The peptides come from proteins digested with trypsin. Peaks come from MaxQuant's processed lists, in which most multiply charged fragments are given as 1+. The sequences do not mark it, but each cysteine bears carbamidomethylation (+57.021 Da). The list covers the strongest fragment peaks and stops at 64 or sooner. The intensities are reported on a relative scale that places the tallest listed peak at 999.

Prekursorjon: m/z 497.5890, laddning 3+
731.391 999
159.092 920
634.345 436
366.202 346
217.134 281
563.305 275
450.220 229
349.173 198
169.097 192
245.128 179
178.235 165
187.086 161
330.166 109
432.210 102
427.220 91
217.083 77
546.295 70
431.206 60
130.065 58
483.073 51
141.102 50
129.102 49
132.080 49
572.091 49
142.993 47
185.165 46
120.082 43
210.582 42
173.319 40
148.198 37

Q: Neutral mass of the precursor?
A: Applying (m/z − 1.00728) × 3 yields 1489.745 Da.

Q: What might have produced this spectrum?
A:
* TDLPFWPALTSDK	0.99

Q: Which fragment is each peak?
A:
- 349.173: y3
- 450.220: y4
- 563.305: y5
- 634.345: y6
- 731.391: y7
- 366.202: y7²⁺
- 217.083: b2
- 330.166: b3
- 427.220: b4
- 129.102: y1-H2O
- 432.210: y4-H2O
- 141.102: int. PA-CO
- 169.097: int. PA
- 217.134: int. PF-CO
- 245.128: int. PF
- 431.206: int. PFW
- 120.082: immonium F
- 159.092: immonium W